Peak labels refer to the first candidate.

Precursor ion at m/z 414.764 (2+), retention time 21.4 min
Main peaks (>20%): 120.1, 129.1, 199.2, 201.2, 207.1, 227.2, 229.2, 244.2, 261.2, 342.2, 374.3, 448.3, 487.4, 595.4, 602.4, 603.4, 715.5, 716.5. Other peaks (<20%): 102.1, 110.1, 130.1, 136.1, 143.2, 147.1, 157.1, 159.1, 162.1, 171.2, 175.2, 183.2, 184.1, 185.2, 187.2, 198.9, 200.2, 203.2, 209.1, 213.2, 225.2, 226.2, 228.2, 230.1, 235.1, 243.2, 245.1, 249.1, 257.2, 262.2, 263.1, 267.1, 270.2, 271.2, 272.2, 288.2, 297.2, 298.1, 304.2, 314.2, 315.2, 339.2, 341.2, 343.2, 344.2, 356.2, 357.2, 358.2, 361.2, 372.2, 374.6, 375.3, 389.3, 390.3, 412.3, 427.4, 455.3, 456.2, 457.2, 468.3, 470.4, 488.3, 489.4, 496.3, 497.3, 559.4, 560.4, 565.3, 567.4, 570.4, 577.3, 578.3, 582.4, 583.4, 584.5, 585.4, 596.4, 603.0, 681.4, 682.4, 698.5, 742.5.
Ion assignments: 147.1: y_1 +K, 261.2: y_2 +N, 374.3: y_3 +I, 487.4: y_4 +I, 602.4: y_5 +D, 715.5: y_6 +L, 227.2: b_2 +IL, 342.2: b_3 +D, 455.3: b_4 +I, 129.1: y_1-H2O, 243.2: y_2-H2O, 357.2: y_3-NH3, 470.4: y_4-NH3, 585.4: y_5-NH3, 698.5: y_6-NH3, 209.1: b_2-H2O, 199.2: a_2, 244.2: y_2-NH3 or y_4²⁺, 716.5: y_6 iso1
Interpretation: ILDIINK (prob. 99%)
Elemental formula: C38H69N9O11
Explained intensity: 45%
From protein: phosphoserine phosphatase (Nmar_0666, A9A3D3)
Protein positions: 220-226
Precursor neutral mass: 827.513 Da

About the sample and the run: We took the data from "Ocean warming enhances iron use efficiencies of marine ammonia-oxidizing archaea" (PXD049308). The specimen is from Nitrosopumilus maritimus SCM1. The sample: strain: SCM1; material: whole cells; medium: trace metal clean medium with 1 mM ammonia. The peptides come from proteins digested with trypsin. The measurements were made on Orbitrap Fusion. Fragment tolerance: 0.5 m/z.